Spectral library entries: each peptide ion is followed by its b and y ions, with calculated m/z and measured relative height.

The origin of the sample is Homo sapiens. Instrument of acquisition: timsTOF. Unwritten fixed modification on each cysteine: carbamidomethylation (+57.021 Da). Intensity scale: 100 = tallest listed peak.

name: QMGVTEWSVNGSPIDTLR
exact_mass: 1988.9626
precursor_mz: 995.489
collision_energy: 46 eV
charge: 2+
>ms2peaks
288.203;99 <y2>
317.128;100 <b3>
416.196;55 <b4>
504.278;58 <y4>
517.244;72 <b5>
646.286;57 <b6>
714.414;50 <y6>
801.446;76 <y7>
832.366;71 <b7>
858.468;32 <y8>
1018.466;60 <b9>
//

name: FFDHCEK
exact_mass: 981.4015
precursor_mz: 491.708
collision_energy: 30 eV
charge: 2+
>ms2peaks
276.155;49 <y2>
436.186;100 <y3>
547.230;33 <b4>
573.245;41 <y4>
688.272;83 <y5>
707.261;35 <b5>
835.340;45 <y6>
836.303;36 <b6>
//

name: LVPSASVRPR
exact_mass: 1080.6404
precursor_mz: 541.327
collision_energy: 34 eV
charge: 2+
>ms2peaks
213.160;80 <b2>
272.172;53 <y2>
428.273;58 <y3>
527.341;55 <y4>
614.373;96 <y5>
685.410;13 <y6>
772.442;44 <y7>
869.495;100 <y8>
968.564;25 <y9>
//

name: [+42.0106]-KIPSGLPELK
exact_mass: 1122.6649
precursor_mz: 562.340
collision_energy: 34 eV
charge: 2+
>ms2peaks
260.197;57 <y2>
381.250;47 <b3>
389.239;100 <y3>
468.282;48 <b4>
486.292;23 <y4>
638.387;58 <b6>
735.440;31 <b7>
864.483;40 <b8>
977.567;35 <b9>
//

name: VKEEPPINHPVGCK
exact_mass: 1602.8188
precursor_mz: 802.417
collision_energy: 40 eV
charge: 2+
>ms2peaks
364.165;87 <y3>
486.256;100 <b4>
560.286;37 <y5>
697.345;25 <y6>
811.388;53 <y7>
1021.525;23 <y9>
1118.578;45 <y10>
1240.668;16 <b11>
//

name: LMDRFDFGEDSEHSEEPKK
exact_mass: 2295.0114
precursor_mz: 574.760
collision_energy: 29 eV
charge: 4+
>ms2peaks
372.261;48 <y3>
657.794;52 <y11^2>
717.378;33 <y6>
778.355;37 <b6>
962.886;100 <b16^2>
982.445;76 <b8>
//

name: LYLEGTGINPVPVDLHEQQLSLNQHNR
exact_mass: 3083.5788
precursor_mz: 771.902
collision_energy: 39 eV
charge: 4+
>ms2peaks
277.155;66 <b2>
289.162;46 <y2>
334.665;54 <y5^2>
390.239;50 <b3>
426.221;58 <y3>
519.281;14 <b4>
555.294;57 <y9^2>
576.303;36 <b5>
668.322;15 <y5>
677.350;70 <b6>
734.372;46 <b7>
752.374;46 <y12^2>
781.406;52 <y6>
808.916;40 <y13^2>
847.456;46 <b8>
866.430;76 <y14^2>
868.438;16 <y7>
915.964;50 <y15^2>
961.499;21 <b9>
964.490;100 <y16^2>
981.522;80 <y8>
1014.024;43 <y17^2>
1062.551;59 <y18^2>
1109.581;20 <y9>
1119.572;52 <y19^2>
1237.640;33 <y10>
//

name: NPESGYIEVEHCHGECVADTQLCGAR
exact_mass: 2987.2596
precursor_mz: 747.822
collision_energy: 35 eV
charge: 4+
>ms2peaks
303.178;39 <y3>
352.679;70 <y6^2>
403.203;58 <y7^2>
428.178;42 <b4>
463.208;36 <y4>
576.292;94 <y5>
704.351;29 <y6>
761.346;15 <b7>
805.398;45 <y7>
890.389;33 <b8>
920.425;25 <y8>
991.463;100 <y9>
1114.468;45 <y19^2>
//

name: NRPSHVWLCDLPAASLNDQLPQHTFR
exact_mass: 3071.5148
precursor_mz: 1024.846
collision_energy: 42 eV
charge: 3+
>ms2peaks
495.767;79 <b8^2>
560.294;82 <y4>
689.838;92 <b11^2>
691.363;88 <b6>
728.371;74 <y12^2>
773.883;70 <b13^2>
785.405;78 <y6>
809.401;51 <b14^2>
847.934;20 <y15^2>
898.489;34 <y7>
904.476;100 <y16^2>
909.459;83 <b16^2>
990.527;11 <b8>
1026.548;54 <y8>
1255.618;51 <y10>
1378.668;38 <b11>
//